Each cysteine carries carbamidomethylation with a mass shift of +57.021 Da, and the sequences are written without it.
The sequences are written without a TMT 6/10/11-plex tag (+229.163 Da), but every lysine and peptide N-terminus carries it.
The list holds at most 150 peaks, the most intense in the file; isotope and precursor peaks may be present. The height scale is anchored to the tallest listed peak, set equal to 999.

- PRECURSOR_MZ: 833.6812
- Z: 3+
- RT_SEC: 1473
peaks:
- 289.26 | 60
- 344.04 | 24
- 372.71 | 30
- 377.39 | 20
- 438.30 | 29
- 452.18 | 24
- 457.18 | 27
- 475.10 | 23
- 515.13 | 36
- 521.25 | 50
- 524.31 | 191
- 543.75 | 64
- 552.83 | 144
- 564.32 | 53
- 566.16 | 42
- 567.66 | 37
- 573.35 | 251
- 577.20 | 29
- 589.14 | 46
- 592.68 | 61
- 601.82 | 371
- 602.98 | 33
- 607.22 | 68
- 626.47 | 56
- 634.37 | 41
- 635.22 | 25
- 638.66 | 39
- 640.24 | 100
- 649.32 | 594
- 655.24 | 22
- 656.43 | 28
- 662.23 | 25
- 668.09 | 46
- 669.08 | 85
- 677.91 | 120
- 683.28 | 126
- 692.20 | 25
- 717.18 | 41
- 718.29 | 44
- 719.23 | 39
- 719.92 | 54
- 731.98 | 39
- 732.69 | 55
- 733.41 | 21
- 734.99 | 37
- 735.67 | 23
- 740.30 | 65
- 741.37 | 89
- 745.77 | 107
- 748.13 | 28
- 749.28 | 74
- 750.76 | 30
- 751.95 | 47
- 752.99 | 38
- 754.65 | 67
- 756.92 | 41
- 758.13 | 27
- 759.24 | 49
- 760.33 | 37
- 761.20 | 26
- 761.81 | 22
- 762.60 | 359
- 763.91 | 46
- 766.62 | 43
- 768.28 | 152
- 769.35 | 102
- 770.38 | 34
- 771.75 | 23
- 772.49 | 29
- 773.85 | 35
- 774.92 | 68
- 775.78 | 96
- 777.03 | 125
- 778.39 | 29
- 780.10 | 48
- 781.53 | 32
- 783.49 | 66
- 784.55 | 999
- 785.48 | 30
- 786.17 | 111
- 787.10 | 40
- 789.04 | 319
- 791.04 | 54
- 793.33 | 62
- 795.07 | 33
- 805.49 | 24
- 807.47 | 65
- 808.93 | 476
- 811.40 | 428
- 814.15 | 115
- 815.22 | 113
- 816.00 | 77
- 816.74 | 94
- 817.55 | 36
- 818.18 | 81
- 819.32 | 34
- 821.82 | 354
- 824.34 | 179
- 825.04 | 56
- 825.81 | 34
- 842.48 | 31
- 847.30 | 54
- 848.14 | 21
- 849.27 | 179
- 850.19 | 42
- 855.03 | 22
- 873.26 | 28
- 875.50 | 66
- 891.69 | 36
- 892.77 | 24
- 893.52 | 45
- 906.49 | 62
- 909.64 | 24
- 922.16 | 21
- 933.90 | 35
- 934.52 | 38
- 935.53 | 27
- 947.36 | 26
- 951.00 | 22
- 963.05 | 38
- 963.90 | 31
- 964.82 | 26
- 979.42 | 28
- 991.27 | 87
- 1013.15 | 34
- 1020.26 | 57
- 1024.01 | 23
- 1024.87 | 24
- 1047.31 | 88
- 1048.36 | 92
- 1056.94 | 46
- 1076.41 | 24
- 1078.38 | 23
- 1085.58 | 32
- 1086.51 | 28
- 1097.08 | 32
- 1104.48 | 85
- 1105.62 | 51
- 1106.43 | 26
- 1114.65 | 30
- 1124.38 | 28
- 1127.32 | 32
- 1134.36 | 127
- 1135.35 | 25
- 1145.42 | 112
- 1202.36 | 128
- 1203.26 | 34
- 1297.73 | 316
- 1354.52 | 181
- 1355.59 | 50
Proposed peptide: NMGGPYGGGNYGPGGSGGS[+79.9663]GGYGGR [good]
Elemental formula: C98[13C]4H149N31[15N]O38PS | Matched intensity: 34% | Bonds covered: 12 of 24 | Source protein: Heterogeneous nuclear ribonucleoproteins A2/B1 (HNRNPA2B1, P22626) | Position in protein: 326-350 | Organism: Homo sapiens | Observed mass: 2498.022 Da | Stretches of unproven order: P5-Y6, G7-N10, G15-S16, G17-S19, Y22-R25
Ions assigned:
m/z 649.32: b11++
m/z 601.82: y14++
m/z 1297.73: b11
m/z 573.35: y13++
m/z 524.31: y13-H3PO4++
m/z 1354.52: b12
m/z 849.27: b6
m/z 552.83: y14-H3PO4++
m/z 1202.36: y14
m/z 1134.36: b10 or b23++
m/z 683.28: y15++
m/z 777.03: y19-H3PO4++
m/z 677.91: b12++
m/z 1145.42: y13
m/z 745.77: b14-H2O++
m/z 816.74: y19-H2O++
m/z 1048.36: y12
m/z 1047.31: y13-H3PO4
m/z 991.27: y11
m/z 1104.48: y14-H3PO4
m/z 749.28: y9-H3PO4
m/z 847.30: y9
m/z 1105.62: y14-H3PO4 isotope
m/z 1355.59: b12 isotope
m/z 589.14: b4
m/z 566.16: y6
m/z 850.19: b6 isotope
m/z 1203.26: y14 isotope
m/z 692.20: y8-H3PO4
m/z 344.04: b1
m/z 452.18: y4
m/z 475.10: b2
m/z 848.14: y9 isotope

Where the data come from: The analysed material came from Homo sapiens. The sample: strain: HEK293T; material: cells; extract: phosphopeptide enrichment (Fe-NTA); fraction: 5. Proteins were digested with trypsin. MS/MS on Orbitrap Fusion Lumos, fragmentation by CID. Fragment m/z values are accurate only to about 0.5.